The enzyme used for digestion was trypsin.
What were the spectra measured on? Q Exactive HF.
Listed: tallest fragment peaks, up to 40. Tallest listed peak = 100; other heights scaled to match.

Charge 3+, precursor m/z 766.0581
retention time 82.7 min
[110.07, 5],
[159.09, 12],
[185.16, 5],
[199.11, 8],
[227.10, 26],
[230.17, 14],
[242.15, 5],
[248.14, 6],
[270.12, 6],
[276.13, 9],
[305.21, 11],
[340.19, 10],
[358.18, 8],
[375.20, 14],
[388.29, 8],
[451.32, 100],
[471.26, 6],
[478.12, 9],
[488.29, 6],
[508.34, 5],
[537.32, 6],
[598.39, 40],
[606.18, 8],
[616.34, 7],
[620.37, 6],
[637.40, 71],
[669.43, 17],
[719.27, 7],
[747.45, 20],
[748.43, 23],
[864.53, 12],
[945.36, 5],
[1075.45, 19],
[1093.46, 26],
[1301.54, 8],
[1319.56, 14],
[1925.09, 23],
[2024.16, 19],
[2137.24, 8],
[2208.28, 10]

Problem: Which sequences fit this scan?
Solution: QFVLQC[Carbamidomethyl]DSDPELVQWK[TMTpro] (prob. 0.99)

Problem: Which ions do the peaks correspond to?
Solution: {"451.32": "y1", "637.40": "y2", "864.53": "y4", "276.13": "b2", "375.20": "b3", "488.29": "b4", "616.34": "b5", "1093.46": "b9", "1319.56": "b11", "620.37": "y2-17", "747.45": "y3-18", "748.43": "y3-17", "358.18": "b3-17", "471.26": "b4-17", "1075.45": "b9-18", "1301.54": "b11-18", "248.14": "a2", "199.11": "int PE-28", "227.10": "int PE", "242.15": "int LQ", "340.19": "int PEL", "478.12": "int C[Carbamidomethyl]DSD", "159.09": "Imm-W", "305.21": "cleaved tag"}

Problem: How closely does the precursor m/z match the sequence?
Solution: The theoretical m/z is 766.0583, which gives an error of -0.2 ppm.

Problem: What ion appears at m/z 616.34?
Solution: Ion: b5. m/z: 616.34. Corresponds to the first 5 residues (QFVLQ), charge 1+.

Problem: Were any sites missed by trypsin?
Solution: Count: 0.